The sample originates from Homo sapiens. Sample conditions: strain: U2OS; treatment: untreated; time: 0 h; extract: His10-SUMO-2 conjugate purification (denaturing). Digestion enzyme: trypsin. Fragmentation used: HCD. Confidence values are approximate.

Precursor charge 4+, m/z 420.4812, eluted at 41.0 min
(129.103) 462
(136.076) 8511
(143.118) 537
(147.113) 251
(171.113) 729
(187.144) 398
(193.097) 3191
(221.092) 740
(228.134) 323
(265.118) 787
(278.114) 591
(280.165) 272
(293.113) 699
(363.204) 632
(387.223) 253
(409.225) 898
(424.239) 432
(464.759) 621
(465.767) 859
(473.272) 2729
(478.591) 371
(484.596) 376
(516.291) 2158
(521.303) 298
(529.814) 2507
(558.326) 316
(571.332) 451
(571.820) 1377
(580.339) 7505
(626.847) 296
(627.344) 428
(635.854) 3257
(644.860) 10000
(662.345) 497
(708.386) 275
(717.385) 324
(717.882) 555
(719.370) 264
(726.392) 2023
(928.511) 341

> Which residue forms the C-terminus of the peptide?
K, that is, lysine.

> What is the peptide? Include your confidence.
LGGYETITARRQWK
How sure: 99%

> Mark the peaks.
644.860: y10²⁺
136.076: immonium Y
580.339: y9²⁺
635.854: y10-H2O²⁺
193.097: GY-CO internal
473.272: y7²⁺
529.814: y8²⁺
726.392: y11²⁺
571.820: y9-NH3²⁺
265.118: YE-CO internal
221.092: GY internal
171.113: b2
293.113: YE internal
464.759: y7-NH3²⁺
278.114: GGY internal
717.882: y11-NH3²⁺
143.118: a2
129.103: y1-H2O
571.332: y9-H2O²⁺
627.344: RRQW internal
484.596: y11³⁺
928.511: y7-NH3
717.385: y11-H2O²⁺
228.134: b3
521.303: y8-NH3²⁺
387.223: TITA internal
147.113: y1